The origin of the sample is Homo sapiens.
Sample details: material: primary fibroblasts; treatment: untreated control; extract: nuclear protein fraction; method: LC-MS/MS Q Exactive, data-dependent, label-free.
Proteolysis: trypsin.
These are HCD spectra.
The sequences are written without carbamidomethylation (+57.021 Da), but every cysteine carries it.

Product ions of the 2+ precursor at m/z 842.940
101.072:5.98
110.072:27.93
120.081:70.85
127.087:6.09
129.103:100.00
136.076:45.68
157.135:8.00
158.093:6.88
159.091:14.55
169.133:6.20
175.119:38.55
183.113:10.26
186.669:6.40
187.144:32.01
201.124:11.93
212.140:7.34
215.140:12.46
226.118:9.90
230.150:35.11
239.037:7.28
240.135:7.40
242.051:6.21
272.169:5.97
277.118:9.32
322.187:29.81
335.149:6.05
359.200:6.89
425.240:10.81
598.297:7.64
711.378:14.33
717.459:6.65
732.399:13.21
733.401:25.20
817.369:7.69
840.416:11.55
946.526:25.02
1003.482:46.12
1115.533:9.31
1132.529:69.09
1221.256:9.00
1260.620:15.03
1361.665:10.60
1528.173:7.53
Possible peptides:
1. (-17.03)-QVITKEYELFEFR 90%
Monoisotopic mass: 1683.8508 Da
Share of listed intensity explained: 59%
From protein: Vacuolar protein sorting-associated protein 45 (VPS45, Q9NRW7)
Residues: 193-205
Taxon: Homo sapiens
Precursor neutral mass: 1683.865 Da
Order not fixed by the main ion series: Q1-I3, F10-E11
Ions assigned:
101.072:5.98 (imm. Q)
110.072:27.93 (none)
120.081:70.85 (imm. F)
127.087:6.09 (none)
129.103:100.00 (none)
136.076:45.68 (imm. Y)
157.135:8.00 (none)
158.093:6.88 (y1-NH3)
159.091:14.55 (none)
169.133:6.20 (none)
175.119:38.55 (y1)
183.113:10.26 (a2)
186.669:6.40 (none)
187.144:32.01 (int IT-CO)
201.124:11.93 (none)
212.140:7.34 (int TK-H2O)
215.140:12.46 (int IT)
226.118:9.90 (none)
230.150:35.11 (int TK)
239.037:7.28 (none)
240.135:7.40 (none)
242.051:6.21 (none)
272.169:5.97 (none)
277.118:9.32 (int FE)
322.187:29.81 (y2)
335.149:6.05 (none)
359.200:6.89 (none)
425.240:10.81 (b4)
598.297:7.64 (y4)
711.378:14.33 (y5)
717.459:6.65 (none)
732.399:13.21 (none)
733.401:25.20 (none)
817.369:7.69 (none)
840.416:11.55 (y6)
946.526:25.02 (none)
1003.482:46.12 (y7)
1115.533:9.31 (none)
1132.529:69.09 (y8)
1221.256:9.00 (none)
1260.620:15.03 (y9)
1361.665:10.60 (y10)
1528.173:7.53 (none)